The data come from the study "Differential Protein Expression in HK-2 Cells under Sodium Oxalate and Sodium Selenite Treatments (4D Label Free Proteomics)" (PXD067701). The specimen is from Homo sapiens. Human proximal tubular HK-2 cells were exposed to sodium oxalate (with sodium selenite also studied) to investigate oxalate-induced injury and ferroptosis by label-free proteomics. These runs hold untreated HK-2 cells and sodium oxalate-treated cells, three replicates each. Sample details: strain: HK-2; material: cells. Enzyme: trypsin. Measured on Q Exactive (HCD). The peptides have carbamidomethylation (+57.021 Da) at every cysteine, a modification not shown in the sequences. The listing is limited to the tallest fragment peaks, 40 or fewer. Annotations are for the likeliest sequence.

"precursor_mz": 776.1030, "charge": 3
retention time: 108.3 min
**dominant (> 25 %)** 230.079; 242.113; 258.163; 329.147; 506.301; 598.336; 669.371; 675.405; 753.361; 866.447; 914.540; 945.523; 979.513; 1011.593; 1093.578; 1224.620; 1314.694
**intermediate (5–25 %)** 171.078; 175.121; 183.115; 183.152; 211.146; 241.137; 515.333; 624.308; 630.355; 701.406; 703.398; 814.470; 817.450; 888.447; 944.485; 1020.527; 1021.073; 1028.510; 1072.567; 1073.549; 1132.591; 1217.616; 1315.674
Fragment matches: no ion series assigned
Top candidate: unassigned
Neutral mass: 2325.287 Da